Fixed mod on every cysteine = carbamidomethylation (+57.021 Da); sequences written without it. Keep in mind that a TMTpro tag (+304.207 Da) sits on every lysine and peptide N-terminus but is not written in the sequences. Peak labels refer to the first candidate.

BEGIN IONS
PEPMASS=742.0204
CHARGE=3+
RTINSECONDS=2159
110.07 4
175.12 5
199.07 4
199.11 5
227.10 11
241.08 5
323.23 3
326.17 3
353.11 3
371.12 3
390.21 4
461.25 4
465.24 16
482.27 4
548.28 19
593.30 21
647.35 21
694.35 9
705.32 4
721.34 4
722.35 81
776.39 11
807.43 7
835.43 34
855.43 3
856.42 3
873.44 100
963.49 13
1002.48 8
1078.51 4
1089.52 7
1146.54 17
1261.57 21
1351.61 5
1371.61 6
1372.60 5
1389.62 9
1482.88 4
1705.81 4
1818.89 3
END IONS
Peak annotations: 175.12 (y1) | 199.11 (internal EP-CO) | 227.10 (internal EP) | 326.17 (internal PEV) | 390.21 (y3) | 461.25 (y4) | 465.24 (b1) | 548.28 (y5) | 593.30 (b2) | 647.35 (y6) | 694.35 (a3) | 705.32 (b3-NH3) | 722.35 (b3) | 776.39 (y7) | 807.43 (a4) | 835.43 (b4) | 855.43 (y8-H2O) | 856.42 (y8-NH3) | 873.44 (y8) | 963.49 (b5) | 1002.48 (y9) | 1078.51 (b6) | 1089.52 (y10) | 1146.54 (y11) | 1261.57 (y12) | 1351.61 (b9) | 1371.61 (y13-H2O) | 1372.60 (y13-NH3) | 1389.62 (y13)
Proposed peptide: CQEIQN(+0.98)GSEPEVSASQR
ID confidence: near certain
Next best: none found
Modified residues: deamidation on N6
Chemical formula: C83[13C]7H147N25[15N]2O36S
Calculated mass: 2223.0398 Da
Error: -0.2 ppm
Explained intensity: 92%
Backbone bonds with an ion: 15 of 16
Protein's organism: Rattus norvegicus
Neutral mass: 2223.039 Da
Order not fixed by the main ion series: S15-Q16

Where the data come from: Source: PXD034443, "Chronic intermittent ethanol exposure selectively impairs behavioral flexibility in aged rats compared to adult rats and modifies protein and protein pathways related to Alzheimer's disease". The sample was sourced from Rattus norvegicus. Sample conditions: material: hippocampus; time: aged (70 weeks old at start); tmt mix: ethanol gavage and water gavage rats; fraction: 24. Peptides were produced with trypsin as the protease. Measurements were performed with Q Exactive HF as the instrument.